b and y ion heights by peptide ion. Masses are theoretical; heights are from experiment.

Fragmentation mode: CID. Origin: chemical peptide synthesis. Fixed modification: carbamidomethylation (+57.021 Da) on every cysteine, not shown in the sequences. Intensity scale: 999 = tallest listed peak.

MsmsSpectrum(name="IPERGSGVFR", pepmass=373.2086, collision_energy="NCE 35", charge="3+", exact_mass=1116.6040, peak_list={161.597: (1, "y2++"), 175.119: (3, "y1"), 211.132: (8, "y3++"), 211.144: (8, "b2"), 239.642: (1, "y4++"), 248.648: (1, "b4++"), 277.158: (1, "b5++"), 283.158: (1, "y5++"), 320.674: (3, "b6++"), 322.187: (5, "y2"), 340.187: (1, "b3"), 349.185: (1, "b7++"), 389.720: (5, "y7++"), 398.719: (3, "b8++"), 421.256: (1, "y3"), 454.241: (100, "y8++"), 472.253: (6, "b9++"), 478.277: (2, "y4"), 496.288: (1, "b4"), 502.767: (999, "y9++"), 553.309: (1, "b5"), 565.309: (1, "y5"), 622.331: (1, "y6"), 640.341: (1, "b6"), 697.363: (1, "b7")})

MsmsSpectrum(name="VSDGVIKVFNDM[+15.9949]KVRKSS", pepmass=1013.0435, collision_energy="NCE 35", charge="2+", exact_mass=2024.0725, peak_list={302.135: (2, "b3"), 321.177: (15, "y3"), 359.156: (34, "b4"), 458.225: (78, "b5"), 473.274: (6, "b9++"), 477.278: (124, "y4"), 530.295: (4, "b10++"), 571.309: (73, "b6"), 576.346: (70, "y5"), 614.311: (10, "y10++"), 661.326: (3, "b12++"), 663.845: (22, "y11++"), 699.404: (61, "b7"), 704.441: (68, "y6"), 725.374: (14, "b13++"), 727.893: (74, "y12++"), 784.435: (130, "y13++"), 798.472: (279, "b8"), 833.969: (36, "y14++"), 851.477: (570, "y7"), 852.959: (181, "b15++"), 862.480: (999, "y15++"), 917.006: (357, "b16++"), 919.993: (72, "y16++"), 945.540: (124, "b9"), 960.522: (206, "b17++"), 963.509: (144, "y17++"), 966.504: (104, "y8"), 1059.583: (53, "b10"), 1080.547: (131, "y9"), 1174.610: (488, "b11"), 1227.615: (430, "y10"), 1321.646: (8, "b12"), 1326.683: (331, "y11"), 1449.741: (41, "b13"), 1454.778: (171, "y12"), 1548.809: (43, "b14"), 1567.862: (75, "y13"), 1666.931: (1, "y14"), 1704.910: (8, "b15"), 1723.952: (1, "y15"), 1838.979: (1, "y16")})

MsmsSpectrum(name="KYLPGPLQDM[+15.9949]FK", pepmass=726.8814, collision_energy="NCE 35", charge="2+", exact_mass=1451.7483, peak_list={292.166: (42, "b2"), 294.181: (21, "y2"), 385.234: (8, "b7++"), 399.197: (12, "y6++"), 405.250: (283, "b3"), 441.217: (132, "y3"), 449.263: (7, "b8++"), 476.234: (26, "y8++"), 502.302: (18, "b4"), 524.760: (297, "y9++"), 556.244: (55, "y4"), 559.324: (49, "b5"), 580.294: (26, "b10++"), 581.302: (188, "y10++"), 653.829: (46, "b11++"), 656.377: (15, "b6"), 662.834: (92, "y11++"), 684.302: (36, "y5"), 769.461: (23, "b7"), 797.386: (11, "y6"), 894.439: (70, "y7"), 897.519: (43, "b8"), 951.460: (72, "y8"), 1012.546: (150, "b9"), 1048.513: (999, "y9"), 1159.582: (23, "b10"), 1161.597: (110, "y10"), 1306.650: (41, "b11"), 1324.661: (83, "y11")})

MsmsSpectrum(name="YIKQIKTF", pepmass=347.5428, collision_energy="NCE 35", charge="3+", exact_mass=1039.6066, peak_list={166.086: (125, "y1"), 198.118: (2, "y3++"), 203.128: (10, "b3++"), 254.660: (24, "y4++"), 267.134: (87, "y2"), 267.158: (87, "b4++"), 277.155: (135, "b2"), 318.689: (33, "y5++"), 323.700: (8, "b5++"), 382.737: (999, "y6++"), 387.747: (53, "b6++"), 395.229: (141, "y3"), 405.250: (50, "b3"), 438.271: (208, "b7++"), 439.279: (909, "y7++"), 508.313: (118, "y4"), 533.308: (28, "b4"), 636.372: (38, "y5"), 646.392: (7, "b5"), 764.466: (1, "y6"), 774.487: (1, "b6")})

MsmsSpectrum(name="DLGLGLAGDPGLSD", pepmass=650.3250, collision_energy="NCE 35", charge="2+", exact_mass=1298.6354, peak_list={221.077: (165, "y2"), 229.118: (31, "b2"), 286.140: (47, "b3"), 334.161: (17, "y3"), 391.182: (8, "y4"), 399.224: (71, "b4"), 456.245: (41, "b5"), 488.235: (636, "y5"), 569.329: (850, "b6"), 603.262: (117, "y6"), 640.366: (394, "b7"), 660.284: (132, "y7"), 697.388: (111, "b8"), 731.321: (999, "y8"), 812.415: (491, "b9"), 844.405: (34, "y9"), 901.426: (176, "y10"), 909.468: (15, "b10"), 966.489: (56, "b11"), 1014.510: (16, "y11"), 1071.532: (59, "y12"), 1079.573: (472, "b12"), 1166.605: (24, "b13"), 1184.616: (1, "y13")})

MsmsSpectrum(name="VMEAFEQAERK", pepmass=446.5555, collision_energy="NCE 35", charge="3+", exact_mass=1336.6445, peak_list={147.113: (4, "y1"), 152.111: (2, "y2++"), 231.116: (88, "b2"), 252.150: (1, "y4++"), 303.214: (13, "y2"), 316.180: (13, "y5++"), 360.159: (28, "b3"), 380.701: (6, "y6++"), 431.196: (7, "b4"), 432.257: (27, "y3"), 454.235: (9, "y7++"), 489.754: (103, "y8++"), 503.294: (76, "y4"), 554.275: (999, "y9++"), 578.264: (24, "b5"), 596.277: (6, "b10++"), 619.795: (424, "y10++"), 631.352: (15, "y5"), 707.307: (31, "b6"), 760.395: (2, "y6"), 835.365: (1, "b7"), 978.500: (1, "y8"), 1035.445: (2, "b9")})

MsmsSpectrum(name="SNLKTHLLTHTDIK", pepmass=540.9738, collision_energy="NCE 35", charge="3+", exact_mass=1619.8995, peak_list={188.116: (1, "y3++"), 202.082: (23, "b2"), 222.134: (2, "b4++"), 260.197: (216, "y2"), 307.169: (5, "y5++"), 315.166: (12, "b3"), 341.188: (13, "b6++"), 357.693: (8, "y6++"), 375.224: (7, "y3"), 397.730: (33, "b7++"), 414.235: (9, "y7++"), 443.261: (6, "b4"), 454.272: (23, "b8++"), 470.777: (16, "y8++"), 476.271: (16, "y4"), 504.795: (7, "b9++"), 539.306: (1, "y9++"), 544.309: (1, "b5"), 573.325: (16, "b10++"), 589.830: (13, "y10++"), 613.330: (21, "y5"), 623.849: (8, "b11++"), 653.878: (43, "y11++"), 681.362: (999, "b12++"), 681.368: (999, "b6"), 710.420: (55, "y12++"), 714.378: (61, "y6"), 737.904: (68, "b13++"), 767.441: (4, "y13++"), 794.452: (16, "b7"), 827.462: (38, "y7"), 907.536: (16, "b8"), 940.546: (5, "y8"), 1008.584: (7, "b9"), 1077.605: (1, "y9"), 1145.643: (1, "b10"), 1178.653: (1, "y10"), 1246.690: (1, "b11"), 1361.717: (1, "b12")})

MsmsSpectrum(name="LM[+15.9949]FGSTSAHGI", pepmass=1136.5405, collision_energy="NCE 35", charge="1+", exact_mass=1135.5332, peak_list={326.182: (30, "y3"), 397.219: (45, "y4"), 408.195: (3, "b3"), 465.217: (16, "b4"), 484.251: (59, "y5"), 585.299: (49, "y6"), 672.331: (44, "y7"), 729.353: (290, "y8"), 740.328: (19, "b7"), 811.365: (44, "b8"), 876.421: (389, "y9"), 948.424: (999, "b9"), 1005.446: (336, "b10"), 1023.456: (167, "y10")})

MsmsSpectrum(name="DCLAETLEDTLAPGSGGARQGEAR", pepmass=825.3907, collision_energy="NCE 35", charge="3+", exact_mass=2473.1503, peak_list={246.156: (21, "y2"), 276.065: (66, "b2"), 375.199: (9, "y3"), 389.149: (127, "b3"), 394.212: (4, "y7++"), 432.220: (17, "y4"), 451.234: (18, "y9++"), 460.186: (117, "b4"), 494.750: (25, "y10++"), 523.260: (22, "y11++"), 560.279: (14, "y5"), 571.787: (841, "y12++"), 589.229: (129, "b5"), 607.305: (740, "y13++"), 663.847: (167, "y14++"), 690.276: (105, "b6"), 714.371: (644, "y15++"), 716.380: (60, "y6"), 771.885: (280, "y16++"), 787.417: (232, "y7"), 803.360: (157, "b7"), 836.406: (755, "y17++"), 844.438: (16, "y8"), 892.948: (523, "y18++"), 901.460: (18, "y9"), 932.403: (85, "b8"), 943.472: (847, "y19++"), 957.947: (27, "b19++"), 988.492: (38, "y10"), 1007.993: (981, "y20++"), 1021.976: (55, "b20++"), 1043.512: (999, "y21++"), 1045.513: (57, "y11"), 1047.430: (35, "b9"), 1050.487: (24, "b21++"), 1100.054: (659, "y22++"), 1115.008: (26, "b22++"), 1142.566: (18, "y12"), 1148.478: (41, "b10"), 1150.527: (44, "b23++"), 1213.603: (6, "y13"), 1261.562: (68, "b11"), 1326.687: (1, "y14"), 1332.599: (167, "b12"), 1427.735: (4, "y15"), 1429.651: (2, "b13"), 1486.673: (2, "b14"), 1542.762: (5, "y16"), 1573.705: (1, "b15"), 1687.748: (1, "b17")})

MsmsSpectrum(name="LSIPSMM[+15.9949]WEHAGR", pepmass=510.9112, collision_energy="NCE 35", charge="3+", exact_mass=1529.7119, peak_list={152.092: (1, "y3++"), 175.119: (1, "y1"), 201.123: (27, "b2"), 220.622: (1, "y4++"), 232.140: (1, "y2"), 303.178: (2, "y3"), 314.207: (17, "b3"), 378.183: (9, "y6++"), 411.260: (2, "b4"), 440.236: (4, "y4"), 498.292: (17, "b5"), 517.221: (1, "y8++"), 560.737: (18, "y9++"), 569.279: (2, "y5"), 609.263: (999, "y10++"), 614.778: (3, "b10++"), 629.333: (2, "b6"), 650.297: (3, "b11++"), 665.805: (188, "y11++"), 678.807: (4, "b12++"), 709.321: (45, "y12++"), 755.358: (1, "y6"), 776.368: (1, "b7"), 1033.434: (1, "y8")})